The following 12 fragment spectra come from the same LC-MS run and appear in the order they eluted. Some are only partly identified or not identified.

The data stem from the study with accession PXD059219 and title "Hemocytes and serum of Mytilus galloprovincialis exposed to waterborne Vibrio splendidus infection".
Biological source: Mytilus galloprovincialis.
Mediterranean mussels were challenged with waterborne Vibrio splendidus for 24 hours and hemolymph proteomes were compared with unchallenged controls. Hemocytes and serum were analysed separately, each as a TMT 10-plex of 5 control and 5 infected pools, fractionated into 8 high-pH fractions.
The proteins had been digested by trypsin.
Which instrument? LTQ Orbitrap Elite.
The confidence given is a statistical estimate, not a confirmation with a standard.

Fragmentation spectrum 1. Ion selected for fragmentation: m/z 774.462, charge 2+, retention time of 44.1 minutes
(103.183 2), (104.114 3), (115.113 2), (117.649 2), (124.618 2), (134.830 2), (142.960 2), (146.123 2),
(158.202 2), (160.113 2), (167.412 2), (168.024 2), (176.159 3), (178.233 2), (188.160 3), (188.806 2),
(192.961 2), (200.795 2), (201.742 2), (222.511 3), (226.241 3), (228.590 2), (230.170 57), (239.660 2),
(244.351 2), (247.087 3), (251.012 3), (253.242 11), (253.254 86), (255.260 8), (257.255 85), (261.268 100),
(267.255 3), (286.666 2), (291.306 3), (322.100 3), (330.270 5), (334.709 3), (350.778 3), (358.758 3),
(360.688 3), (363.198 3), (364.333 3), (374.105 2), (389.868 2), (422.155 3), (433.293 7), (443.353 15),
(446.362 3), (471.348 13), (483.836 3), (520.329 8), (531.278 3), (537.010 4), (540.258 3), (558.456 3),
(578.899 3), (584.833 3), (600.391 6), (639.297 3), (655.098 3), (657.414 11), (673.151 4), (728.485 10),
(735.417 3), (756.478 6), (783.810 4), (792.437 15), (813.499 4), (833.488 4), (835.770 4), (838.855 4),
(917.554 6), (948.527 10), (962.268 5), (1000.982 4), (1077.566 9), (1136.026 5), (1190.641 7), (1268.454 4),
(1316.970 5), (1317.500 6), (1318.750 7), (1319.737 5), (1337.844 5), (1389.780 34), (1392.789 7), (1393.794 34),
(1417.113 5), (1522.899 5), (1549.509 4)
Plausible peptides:
1. K[TMT6plex]IEGVGSQSGK[TMT6plex] (strong, 90%)
Mods: a TMT 6/10/11-plex tag on K1 and a TMT 6/10/11-plex tag on K11; Calculated monoisotopic mass: 1546.9085 Da; Backbone bonds with an ion: 8 of 10; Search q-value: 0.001; Protein match: Peptidyl-prolyl cis-trans isomerase (MGAL_10B026660, A0A8B6BIH5); Precursor neutral mass: 1546.909 Da
Explained peaks: tag ion at 230.170; a1 at 330.270; y2 at 433.293; a2 at 443.353; b2 at 471.348; y3 at 520.329; b3 at 600.391; b4 at 657.414; a5 at 728.485; y5 at 735.417; b5 at 756.478; y6 at 792.437; b6 at 813.499; y8 at 948.527; y9 at 1077.566; y10 at 1190.641

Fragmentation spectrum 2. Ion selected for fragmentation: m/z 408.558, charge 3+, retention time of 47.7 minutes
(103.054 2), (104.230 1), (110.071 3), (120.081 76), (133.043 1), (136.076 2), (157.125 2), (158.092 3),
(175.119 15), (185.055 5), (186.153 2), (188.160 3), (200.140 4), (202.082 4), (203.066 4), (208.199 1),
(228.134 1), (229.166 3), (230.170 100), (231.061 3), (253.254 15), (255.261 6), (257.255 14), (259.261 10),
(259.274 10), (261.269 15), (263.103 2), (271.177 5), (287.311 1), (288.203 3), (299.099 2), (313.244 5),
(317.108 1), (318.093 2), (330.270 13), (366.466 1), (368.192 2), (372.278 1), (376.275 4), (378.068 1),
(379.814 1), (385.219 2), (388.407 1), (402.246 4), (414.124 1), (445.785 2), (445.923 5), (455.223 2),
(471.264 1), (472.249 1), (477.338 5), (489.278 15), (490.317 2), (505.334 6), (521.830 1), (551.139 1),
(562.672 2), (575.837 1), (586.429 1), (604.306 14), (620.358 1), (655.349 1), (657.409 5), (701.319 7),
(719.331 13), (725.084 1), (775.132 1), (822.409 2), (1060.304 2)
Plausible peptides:
1. K[TMT6plex]FDDSNLR (strong, 85%)
2. [TMT6plex]-KFDDSNLR (very weak, 10%)
Mods: a TMT 6/10/11-plex tag on K1; Calculated monoisotopic mass: 1222.6509 Da; Backbone bonds with an ion: 6 of 7; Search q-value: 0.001; Protein match: Uncharacterized protein (MGAL_10B026612, A0A8B6GEI5); Precursor neutral mass: 1222.652 Da
Explained peaks (top candidate): Imm-F at 120.081; y1-NH3 at 158.092; y1 at 175.119; DS-H2O internal at 185.055; NL-CO internal at 200.140; SN internal at 202.082; DS internal at 203.066; NL internal at 228.134; tag ion at 230.170; DD internal at 231.061; FD internal at 263.103; y2-NH3 at 271.177; y2 at 288.203; DSN-H2O internal at 299.099; DSN internal at 317.108; DDS internal at 318.093; a1 at 330.270; y3-NH3 at 385.219; y3 at 402.246; y4-H2O at 471.264; y4-NH3 at 472.249; a2 at 477.338; y4 at 489.278; b2 at 505.334; y5 at 604.306; b3 at 620.358; y6-H2O at 701.319; y6 at 719.331

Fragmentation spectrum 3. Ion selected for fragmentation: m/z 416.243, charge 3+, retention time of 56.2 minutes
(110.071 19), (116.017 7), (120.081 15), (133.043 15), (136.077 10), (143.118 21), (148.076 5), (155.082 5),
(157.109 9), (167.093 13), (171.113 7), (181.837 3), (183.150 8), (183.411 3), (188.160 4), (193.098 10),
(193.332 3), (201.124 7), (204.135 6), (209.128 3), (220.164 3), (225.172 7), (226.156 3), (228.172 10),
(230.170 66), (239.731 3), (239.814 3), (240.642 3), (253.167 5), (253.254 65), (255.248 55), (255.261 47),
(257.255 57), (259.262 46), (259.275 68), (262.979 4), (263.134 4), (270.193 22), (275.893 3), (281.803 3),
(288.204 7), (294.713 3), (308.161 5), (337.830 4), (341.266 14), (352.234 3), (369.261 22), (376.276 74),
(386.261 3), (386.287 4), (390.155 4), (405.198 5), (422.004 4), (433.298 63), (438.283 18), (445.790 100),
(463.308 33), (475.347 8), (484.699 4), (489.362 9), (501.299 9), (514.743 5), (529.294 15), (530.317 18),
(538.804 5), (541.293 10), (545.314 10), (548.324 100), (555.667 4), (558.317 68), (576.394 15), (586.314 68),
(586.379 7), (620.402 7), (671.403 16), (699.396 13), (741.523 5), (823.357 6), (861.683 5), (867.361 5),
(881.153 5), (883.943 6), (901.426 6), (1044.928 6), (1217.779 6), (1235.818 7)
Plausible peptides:
1. RLVC[Carbamidomethyl]GIDGK[TMT6plex] (very strong, 99%)
Mods: carbamidomethylation on C4 and a TMT 6/10/11-plex tag on K9; Calculated monoisotopic mass: 1245.7066 Da; Backbone bonds with an ion: 7 of 8; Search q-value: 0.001; Protein match: Kazal-like domain-containing protein (AM593_02309, A0A3R5WDH7); Precursor neutral mass: 1245.707 Da
Explained peaks: Imm-C(cam) at 133.043; tag ion at 230.170; b2-NH3 at 253.167; b2 at 270.193; a3 at 341.266; b3-NH3 at 352.234; b3 at 369.261; y1 at 376.276; y2 at 433.298; a4 at 501.299; b4 at 529.294; y3-H2O at 530.317; y3 at 548.324; a5 at 558.317; b5 at 586.314; a6 at 671.403; b6 at 699.396

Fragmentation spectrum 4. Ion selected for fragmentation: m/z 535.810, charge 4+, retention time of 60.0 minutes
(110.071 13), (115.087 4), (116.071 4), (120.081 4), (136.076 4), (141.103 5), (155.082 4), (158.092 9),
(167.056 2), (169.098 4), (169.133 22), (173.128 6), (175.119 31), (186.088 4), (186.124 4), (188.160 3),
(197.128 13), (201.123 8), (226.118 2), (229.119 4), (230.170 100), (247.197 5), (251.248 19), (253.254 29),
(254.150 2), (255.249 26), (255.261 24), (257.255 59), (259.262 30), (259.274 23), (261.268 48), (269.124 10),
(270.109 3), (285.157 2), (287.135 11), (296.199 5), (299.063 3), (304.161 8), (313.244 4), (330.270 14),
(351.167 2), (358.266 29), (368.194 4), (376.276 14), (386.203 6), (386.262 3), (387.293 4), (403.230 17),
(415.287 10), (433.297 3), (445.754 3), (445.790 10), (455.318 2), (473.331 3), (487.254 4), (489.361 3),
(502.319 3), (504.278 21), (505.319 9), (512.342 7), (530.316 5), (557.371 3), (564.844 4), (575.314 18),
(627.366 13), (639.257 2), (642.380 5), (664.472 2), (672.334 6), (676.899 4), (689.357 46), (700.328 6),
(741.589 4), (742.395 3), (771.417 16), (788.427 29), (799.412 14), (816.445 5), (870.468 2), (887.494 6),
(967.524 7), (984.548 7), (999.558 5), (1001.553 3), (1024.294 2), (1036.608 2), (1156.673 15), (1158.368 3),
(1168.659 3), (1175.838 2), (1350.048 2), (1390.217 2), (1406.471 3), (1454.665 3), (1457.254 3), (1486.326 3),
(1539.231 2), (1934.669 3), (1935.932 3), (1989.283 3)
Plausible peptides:
1. [TMT6plex]-KPGDDGK[TMT6plex]PVVNATVER (weak, 50%)
2. K[TMT6plex]PGDDGK[TMT6plex]PVVNATVER (weak, 50%)
Protein match: Microsomal glutathione S-transferase 1 (MGAL_10B073910, A0A8B6DP64); Precursor neutral mass: 2139.211 Da
Explained peaks (top candidate): y1-NH3 at 158.092; y1 at 175.119; tag ion at 230.170; PGD internal at 270.109; VNA internal at 285.157; y2-NH3 at 287.135; PVV internal at 296.199; y2 at 304.161; a1 at 330.270; b1 at 358.266; y3-NH3 at 386.203; y3 at 403.230; b2 at 455.318; y4-NH3 at 487.254; y4 at 504.278; b3 at 512.342; DGK[TMT6plex] internal at 530.316; y5 at 575.314; b4 at 627.366; y6-NH3 at 672.334; b9^2+ at 676.899; y6 at 689.357; b5 at 742.395; a6 at 771.417; y7 at 788.427; b6 at 799.412; y8-NH3 at 870.468; y8 at 887.494; y9-NH3 at 967.524; y9 at 984.548; b7 at 1156.673

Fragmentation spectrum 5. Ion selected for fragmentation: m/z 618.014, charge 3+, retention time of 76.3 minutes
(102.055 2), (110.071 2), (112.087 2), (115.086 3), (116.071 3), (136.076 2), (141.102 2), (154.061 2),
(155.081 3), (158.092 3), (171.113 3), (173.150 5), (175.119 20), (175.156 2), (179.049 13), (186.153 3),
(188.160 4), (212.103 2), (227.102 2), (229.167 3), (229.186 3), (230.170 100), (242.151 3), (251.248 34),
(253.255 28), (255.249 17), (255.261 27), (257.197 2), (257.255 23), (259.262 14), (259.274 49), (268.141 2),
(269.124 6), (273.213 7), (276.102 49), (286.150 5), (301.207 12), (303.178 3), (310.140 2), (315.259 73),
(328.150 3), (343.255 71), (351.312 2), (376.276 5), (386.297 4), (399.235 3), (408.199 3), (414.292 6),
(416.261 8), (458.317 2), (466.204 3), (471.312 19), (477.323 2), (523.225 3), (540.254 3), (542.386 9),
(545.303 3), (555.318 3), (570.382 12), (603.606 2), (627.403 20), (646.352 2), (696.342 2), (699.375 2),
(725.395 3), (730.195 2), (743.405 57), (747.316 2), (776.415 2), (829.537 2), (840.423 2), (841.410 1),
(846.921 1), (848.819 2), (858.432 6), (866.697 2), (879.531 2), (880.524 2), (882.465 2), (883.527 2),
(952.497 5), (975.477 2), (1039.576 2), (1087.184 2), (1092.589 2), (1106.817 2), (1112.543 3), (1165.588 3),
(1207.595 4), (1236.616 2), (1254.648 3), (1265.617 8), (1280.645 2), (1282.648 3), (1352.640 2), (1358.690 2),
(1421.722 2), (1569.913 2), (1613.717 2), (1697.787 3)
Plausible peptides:
1. [TMT6plex]-AIGVGPNRDPTELQR (very strong, 99%)
Mods: a TMT 6/10/11-plex tag on the N-terminus; Calculated monoisotopic mass: 1851.0165 Da; Backbone bonds with an ion: 12 of 14; Protein match: VWFA domain-containing protein (MGAL_10B019110, A0A8B6EJR9); Precursor neutral mass: 1851.020 Da; Cleavage: one end was not made by the enzyme
Explained peaks: Imm-E at 102.055; Imm-R-NH3 at 112.087; y1-NH3 at 158.092; y1 at 175.119; tag ion at 230.170; GPN internal at 269.124; a1 at 273.213; y2-NH3 at 286.150; b1 at 301.207; y2 at 303.178; PTE-H2O internal at 310.140; PTE internal at 328.150; a2 at 386.297; y3-NH3 at 399.235; b2 at 414.292; y3 at 416.261; b3 at 471.312; a4 at 542.386; y4 at 545.303; b9^2+ at 555.318; b4 at 570.382; b5 at 627.403; y5 at 646.352; y6-H2O at 725.395; y6 at 743.405; y14^2+ at 776.415; y7-H2O at 840.423; y7-NH3 at 841.410; y7 at 858.432; y11-NH3 at 1265.617; y11 at 1282.648; y13-NH3 at 1421.722

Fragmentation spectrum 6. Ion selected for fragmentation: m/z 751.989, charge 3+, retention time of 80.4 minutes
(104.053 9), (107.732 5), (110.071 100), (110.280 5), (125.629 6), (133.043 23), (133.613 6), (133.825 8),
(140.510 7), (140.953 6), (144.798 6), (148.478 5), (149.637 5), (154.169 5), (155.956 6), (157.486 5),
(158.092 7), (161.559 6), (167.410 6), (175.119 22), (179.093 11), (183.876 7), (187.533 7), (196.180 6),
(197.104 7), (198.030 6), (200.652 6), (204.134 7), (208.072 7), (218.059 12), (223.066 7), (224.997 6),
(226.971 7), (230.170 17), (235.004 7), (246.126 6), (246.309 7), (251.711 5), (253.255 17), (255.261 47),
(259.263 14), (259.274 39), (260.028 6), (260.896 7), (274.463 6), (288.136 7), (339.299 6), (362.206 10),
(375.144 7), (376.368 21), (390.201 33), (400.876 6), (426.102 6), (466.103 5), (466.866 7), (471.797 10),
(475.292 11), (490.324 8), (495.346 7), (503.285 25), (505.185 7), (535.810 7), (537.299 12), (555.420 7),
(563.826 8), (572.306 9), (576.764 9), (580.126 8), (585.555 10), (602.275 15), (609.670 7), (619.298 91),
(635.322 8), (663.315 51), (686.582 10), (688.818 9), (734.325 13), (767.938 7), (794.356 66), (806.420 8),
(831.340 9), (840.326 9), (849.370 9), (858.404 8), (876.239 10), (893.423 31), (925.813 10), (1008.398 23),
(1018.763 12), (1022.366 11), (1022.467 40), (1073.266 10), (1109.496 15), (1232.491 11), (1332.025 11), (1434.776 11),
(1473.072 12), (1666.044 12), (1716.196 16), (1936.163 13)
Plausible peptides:
1. [TMT6plex]-C[Carbamidomethyl]IC[Carbamidomethyl]MVESHC[Carbamidomethyl]NN[Deamidated]NIGC[Carbamidomethyl]R (very strong, 99%)
Mods: a TMT 6/10/11-plex tag on the N-terminus, carbamidomethylation on C1, carbamidomethylation on C3, carbamidomethylation on C9, deamidation on N11 and carbamidomethylation on C15; Calculated monoisotopic mass: 2252.9420 Da; Backbone bonds with an ion: 11 of 15; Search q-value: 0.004; Precursor neutral mass: 2252.945 Da
Explained peaks: Imm-M at 104.053; Imm-H at 110.071; Imm-C(cam) at 133.043; y1-NH3 at 158.092; y1 at 175.119; GC[Carbamidomethyl] internal at 218.059; tag ion at 230.170; a1 at 362.206; y3-NH3 at 375.144; b1 at 390.201; a2 at 475.292; b2 at 503.285; y5-NH3 at 602.275; y5 at 619.298; a3 at 635.322; b3 at 663.315; y6 at 734.325; b4 at 794.356; y7-NH3 at 831.340; b5 at 893.423; y8 at 1008.398; b6 at 1022.467; b7 at 1109.496; y10 at 1232.491

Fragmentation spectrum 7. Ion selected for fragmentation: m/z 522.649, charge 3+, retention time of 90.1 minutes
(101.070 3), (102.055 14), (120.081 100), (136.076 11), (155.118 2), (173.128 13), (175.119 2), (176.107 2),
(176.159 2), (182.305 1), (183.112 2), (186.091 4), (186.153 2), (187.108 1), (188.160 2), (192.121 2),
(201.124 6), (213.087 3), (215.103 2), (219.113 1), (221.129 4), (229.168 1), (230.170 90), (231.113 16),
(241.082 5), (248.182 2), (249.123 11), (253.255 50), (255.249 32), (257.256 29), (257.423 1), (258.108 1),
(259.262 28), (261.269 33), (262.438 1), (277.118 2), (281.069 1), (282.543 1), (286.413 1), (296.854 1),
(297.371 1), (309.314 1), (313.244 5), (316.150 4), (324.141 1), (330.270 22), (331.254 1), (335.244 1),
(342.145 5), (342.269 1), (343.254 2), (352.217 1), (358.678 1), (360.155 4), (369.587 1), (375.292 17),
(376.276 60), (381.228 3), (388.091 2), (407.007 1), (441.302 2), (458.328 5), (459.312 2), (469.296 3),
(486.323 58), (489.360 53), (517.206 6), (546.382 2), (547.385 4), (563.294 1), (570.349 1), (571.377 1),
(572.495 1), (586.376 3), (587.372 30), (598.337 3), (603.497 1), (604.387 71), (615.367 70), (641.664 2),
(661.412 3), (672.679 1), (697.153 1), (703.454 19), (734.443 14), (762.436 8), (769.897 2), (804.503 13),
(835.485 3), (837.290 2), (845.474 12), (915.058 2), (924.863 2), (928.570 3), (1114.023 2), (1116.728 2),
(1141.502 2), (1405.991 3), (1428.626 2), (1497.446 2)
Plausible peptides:
1. K[TMT6plex]QEFTVDIK[TMT6plex] (strong, 95%)
Mods: a TMT 6/10/11-plex tag on K1 and a TMT 6/10/11-plex tag on K9; Calculated monoisotopic mass: 1564.9230 Da; Backbone bonds with an ion: 7 of 8; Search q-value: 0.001; Protein match: Calponin-homology (CH) domain-containing protein (MGAL_10B092334B, A0A8B6CEG0); Precursor neutral mass: 1564.925 Da
Explained peaks: Imm-Q at 101.070; Imm-E at 102.055; Imm-F at 120.081; TV-CO internal at 173.128; TV-H2O internal at 183.112; VD-CO internal at 187.108; TV internal at 201.124; VD internal at 215.103; FT-CO internal at 221.129; tag ion at 230.170; FT-H2O internal at 231.113; FT internal at 249.123; QE internal at 258.108; EF internal at 277.118; TVD internal at 316.150; a1 at 330.270; y1 at 376.276; a2 at 458.328; b2-NH3 at 469.296; b2 at 486.323; y2 at 489.360; y3-H2O at 586.376; a3 at 587.372; b3-NH3 at 598.337; y3 at 604.387; b3 at 615.367; y4 at 703.454; a4 at 734.443; b4 at 762.436; y5 at 804.503; b5-H2O at 845.474

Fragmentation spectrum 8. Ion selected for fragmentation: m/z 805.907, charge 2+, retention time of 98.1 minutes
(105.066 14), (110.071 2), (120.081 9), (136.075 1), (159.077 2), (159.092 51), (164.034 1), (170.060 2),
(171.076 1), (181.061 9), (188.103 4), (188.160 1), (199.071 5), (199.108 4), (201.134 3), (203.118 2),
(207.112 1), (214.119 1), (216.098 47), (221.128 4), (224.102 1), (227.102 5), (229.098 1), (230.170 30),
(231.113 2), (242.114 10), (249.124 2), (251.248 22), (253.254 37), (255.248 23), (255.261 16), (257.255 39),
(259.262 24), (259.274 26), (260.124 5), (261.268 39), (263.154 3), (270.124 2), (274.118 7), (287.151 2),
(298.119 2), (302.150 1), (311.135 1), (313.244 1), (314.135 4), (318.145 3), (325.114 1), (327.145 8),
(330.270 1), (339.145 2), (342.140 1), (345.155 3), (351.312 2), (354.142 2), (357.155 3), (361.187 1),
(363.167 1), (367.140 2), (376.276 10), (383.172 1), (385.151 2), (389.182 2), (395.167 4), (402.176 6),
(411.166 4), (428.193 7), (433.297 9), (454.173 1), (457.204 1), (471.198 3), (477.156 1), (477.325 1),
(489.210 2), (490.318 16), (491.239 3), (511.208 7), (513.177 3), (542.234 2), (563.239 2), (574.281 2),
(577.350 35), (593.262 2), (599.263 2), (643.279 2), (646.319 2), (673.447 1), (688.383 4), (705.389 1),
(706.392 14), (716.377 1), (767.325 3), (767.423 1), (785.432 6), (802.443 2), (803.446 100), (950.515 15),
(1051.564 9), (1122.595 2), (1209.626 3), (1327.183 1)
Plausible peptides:
1. SQWSATFPESGGK[TMT6plex] (very strong, 99%)
Mods: a TMT 6/10/11-plex tag on K13; Calculated monoisotopic mass: 1609.7939 Da; Backbone bonds with an ion: 11 of 12; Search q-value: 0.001; Protein match: F-actin-capping protein subunit alpha (MGAL_10B035843, A0A8B6DYJ0); Precursor neutral mass: 1609.799 Da
Explained peaks: Imm-F at 120.081; SA internal at 159.077; Imm-W at 159.092; a2 at 188.103; b2-NH3 at 199.071; PE-CO internal at 199.108; b2 at 216.098; TF-CO internal at 221.128; PE internal at 227.102; tag ion at 230.170; TF-H2O internal at 231.113; SAT-H2O internal at 242.114; TF internal at 249.124; SAT internal at 260.124; WS internal at 274.118; PES internal at 314.135; WSA-H2O internal at 327.145; WSA internal at 345.155; y1 at 376.276; b3-NH3 at 385.151; b3 at 402.176; y2 at 433.297; b4-H2O at 471.198; b4 at 489.210; y3 at 490.318; b5-H2O at 542.234; y4 at 577.350; b6-H2O at 643.279; y5-H2O at 688.383; y5 at 706.392; y6-H2O at 785.432; y6 at 803.446; y7 at 950.515; y8 at 1051.564; y9 at 1122.595; y10 at 1209.626

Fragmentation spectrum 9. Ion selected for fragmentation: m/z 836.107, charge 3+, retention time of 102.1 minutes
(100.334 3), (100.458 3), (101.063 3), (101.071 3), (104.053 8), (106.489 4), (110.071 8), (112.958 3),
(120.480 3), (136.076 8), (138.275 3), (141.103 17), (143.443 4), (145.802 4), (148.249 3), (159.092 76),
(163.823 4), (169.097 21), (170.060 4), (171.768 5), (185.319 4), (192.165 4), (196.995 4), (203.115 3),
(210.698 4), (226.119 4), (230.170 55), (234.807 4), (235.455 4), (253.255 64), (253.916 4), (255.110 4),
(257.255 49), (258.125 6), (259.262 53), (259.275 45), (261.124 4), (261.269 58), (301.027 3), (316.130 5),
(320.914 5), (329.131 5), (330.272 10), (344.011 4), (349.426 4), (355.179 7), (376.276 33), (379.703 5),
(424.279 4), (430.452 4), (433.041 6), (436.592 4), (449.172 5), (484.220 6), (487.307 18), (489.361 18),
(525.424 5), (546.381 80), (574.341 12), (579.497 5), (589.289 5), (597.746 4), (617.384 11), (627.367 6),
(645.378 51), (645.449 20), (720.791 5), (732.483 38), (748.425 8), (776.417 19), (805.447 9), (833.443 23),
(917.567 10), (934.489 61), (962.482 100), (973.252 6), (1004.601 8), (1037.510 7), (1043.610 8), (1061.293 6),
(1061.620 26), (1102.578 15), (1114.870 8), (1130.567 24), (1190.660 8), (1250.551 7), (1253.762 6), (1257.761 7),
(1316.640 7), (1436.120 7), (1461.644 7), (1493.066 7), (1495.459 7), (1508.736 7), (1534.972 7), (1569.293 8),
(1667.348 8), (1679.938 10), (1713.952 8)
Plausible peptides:
1. K[TMT6plex]ESAMGEPAWEGSGQSVGLK[TMT6plex] (very strong, 99%)
Mods: a TMT 6/10/11-plex tag on K1 and a TMT 6/10/11-plex tag on K20; Calculated monoisotopic mass: 2505.2939 Da; Backbone bonds with an ion: 16 of 19; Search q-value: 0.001; Protein match: Actin-modulator (MGAL_10B082711, A0A8B6HGI4); Precursor neutral mass: 2505.299 Da
Explained peaks: Imm-Q at 101.071; Imm-M at 104.053; PA-CO internal at 141.103; Imm-W at 159.092; PA internal at 169.097; tag ion at 230.170; AW internal at 258.125; WE internal at 316.130; a1 at 330.272; PAW internal at 355.179; y1 at 376.276; b5-H2O^2+ at 379.703; EPAW internal at 484.220; b2 at 487.307; y2 at 489.361; y3 at 546.381; b3 at 574.341; a4 at 617.384; b4-H2O at 627.367; b4 at 645.378; y4 at 645.449; y5 at 732.483; a5 at 748.425; b5 at 776.417; a6 at 805.447; b6 at 833.443; y7 at 917.567; a7 at 934.489; b7 at 962.482; y8 at 1004.601; y9-H2O at 1043.610; y9 at 1061.620; a9 at 1102.578; b9 at 1130.567; y10 at 1190.660; b10 at 1316.640

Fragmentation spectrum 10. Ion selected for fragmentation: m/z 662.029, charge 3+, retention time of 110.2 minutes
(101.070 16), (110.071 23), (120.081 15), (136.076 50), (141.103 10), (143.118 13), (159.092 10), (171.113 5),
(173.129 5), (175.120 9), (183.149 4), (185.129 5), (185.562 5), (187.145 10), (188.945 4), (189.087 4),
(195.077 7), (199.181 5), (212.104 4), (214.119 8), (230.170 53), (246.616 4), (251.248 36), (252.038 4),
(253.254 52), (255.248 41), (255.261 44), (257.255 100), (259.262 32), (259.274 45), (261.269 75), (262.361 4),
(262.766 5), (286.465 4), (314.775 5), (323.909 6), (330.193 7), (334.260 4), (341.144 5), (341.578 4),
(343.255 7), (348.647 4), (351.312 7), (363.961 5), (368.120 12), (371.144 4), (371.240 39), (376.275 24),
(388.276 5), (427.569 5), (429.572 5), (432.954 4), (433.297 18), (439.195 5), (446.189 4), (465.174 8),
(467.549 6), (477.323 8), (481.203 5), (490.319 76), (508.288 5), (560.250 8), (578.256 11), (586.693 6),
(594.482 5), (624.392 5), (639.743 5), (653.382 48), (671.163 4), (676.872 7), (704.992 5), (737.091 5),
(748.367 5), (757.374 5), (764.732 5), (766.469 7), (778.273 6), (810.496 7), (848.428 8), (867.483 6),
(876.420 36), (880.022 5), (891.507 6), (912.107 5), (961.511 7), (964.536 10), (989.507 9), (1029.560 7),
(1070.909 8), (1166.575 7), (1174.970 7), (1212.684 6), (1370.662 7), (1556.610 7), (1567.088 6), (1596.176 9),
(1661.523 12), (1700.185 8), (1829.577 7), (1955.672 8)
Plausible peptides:
1. LPHDDIQGIQTLYGGK[TMT6plex] (very strong, 99%)
Mods: a TMT 6/10/11-plex tag on K16; Calculated monoisotopic mass: 1983.0628 Da; Backbone bonds with an ion: 8 of 15; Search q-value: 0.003; Protein match: Matrix metalloproteinase-17 (Membrane-inserted) (MGAL_10B044527, A0A8B6CG54); Precursor neutral mass: 1983.065 Da
Explained peaks: Imm-Q at 101.070; Imm-H at 110.071; Imm-Y at 136.076; a2 at 183.149; tag ion at 230.170; b3-H2O at 330.193; HDD internal at 368.120; y1 at 376.275; y2 at 433.297; PHDD internal at 465.174; HDDI internal at 481.203; y3 at 490.319; b5-H2O at 560.250; b5 at 578.256; y4 at 653.382; y5 at 766.469; a8 at 848.428; b8 at 876.420; a9 at 961.511; b9 at 989.507

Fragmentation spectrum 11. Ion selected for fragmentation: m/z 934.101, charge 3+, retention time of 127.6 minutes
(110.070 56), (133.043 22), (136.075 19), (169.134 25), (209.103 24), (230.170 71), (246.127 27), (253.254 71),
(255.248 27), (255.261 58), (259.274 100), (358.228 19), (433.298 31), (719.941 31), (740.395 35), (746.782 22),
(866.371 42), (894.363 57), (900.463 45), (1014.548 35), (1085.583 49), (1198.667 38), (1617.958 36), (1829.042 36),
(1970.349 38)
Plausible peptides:
1. [TMT6plex]-QC[Carbamidomethyl]ESC[Carbamidomethyl]PVGSQSYYN[Deamidated]GLFC[Carbamidomethyl]GK[TMT6plex] (weak, 55%)
Precursor neutral mass: 2799.281 Da
Explained peaks: Imm-C(cam) at 133.043; Imm-Y at 136.075; tag ion at 230.170; b1 at 358.228; y2 at 433.298; y4 at 740.395; a5 at 866.371; b5 at 894.363

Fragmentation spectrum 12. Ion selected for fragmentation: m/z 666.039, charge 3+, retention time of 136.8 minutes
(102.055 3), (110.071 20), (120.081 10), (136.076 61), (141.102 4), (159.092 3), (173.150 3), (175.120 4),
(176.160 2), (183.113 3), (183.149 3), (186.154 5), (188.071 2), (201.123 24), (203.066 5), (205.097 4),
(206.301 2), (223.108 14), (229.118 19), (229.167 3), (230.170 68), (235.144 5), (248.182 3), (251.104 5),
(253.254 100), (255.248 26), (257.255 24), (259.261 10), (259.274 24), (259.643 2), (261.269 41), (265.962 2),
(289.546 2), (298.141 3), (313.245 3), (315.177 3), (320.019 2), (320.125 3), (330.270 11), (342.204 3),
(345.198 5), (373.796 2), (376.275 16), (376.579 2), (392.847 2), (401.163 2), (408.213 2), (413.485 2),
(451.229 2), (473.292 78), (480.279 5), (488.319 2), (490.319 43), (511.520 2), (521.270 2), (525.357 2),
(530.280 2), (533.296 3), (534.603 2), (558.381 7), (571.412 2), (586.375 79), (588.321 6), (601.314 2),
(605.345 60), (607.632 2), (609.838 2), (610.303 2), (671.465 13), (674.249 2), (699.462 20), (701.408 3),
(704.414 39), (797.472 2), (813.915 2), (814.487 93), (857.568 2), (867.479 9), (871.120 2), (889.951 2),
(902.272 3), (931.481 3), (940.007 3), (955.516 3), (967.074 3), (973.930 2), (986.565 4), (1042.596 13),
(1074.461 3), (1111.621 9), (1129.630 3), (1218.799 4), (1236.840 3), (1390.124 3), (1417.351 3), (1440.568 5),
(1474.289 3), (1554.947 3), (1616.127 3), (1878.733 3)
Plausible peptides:
1. K[TMT6plex]DLLDLDSYVDNK[TMT6plex] (very strong, 99%)
Mods: a TMT 6/10/11-plex tag on K1 and a TMT 6/10/11-plex tag on K13; Calculated monoisotopic mass: 1995.0930 Da; Backbone bonds with an ion: 10 of 12; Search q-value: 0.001; Precursor neutral mass: 1995.095 Da
Explained peaks: Imm-Y at 136.076; DL-CO internal at 201.123; DS internal at 203.066; SY-CO internal at 223.108; DL internal at 229.118; tag ion at 230.170; SY internal at 251.104; a1 at 330.270; DLL internal at 342.204; y1 at 376.275; b2 at 473.292; y2 at 490.319; a3 at 558.381; b3 at 586.375; y3-NH3 at 588.321; y3 at 605.345; a4 at 671.465; b4 at 699.462; y4 at 704.414; b5 at 814.487; y5 at 867.479; b7 at 1042.596; b8-H2O at 1111.621; b8 at 1129.630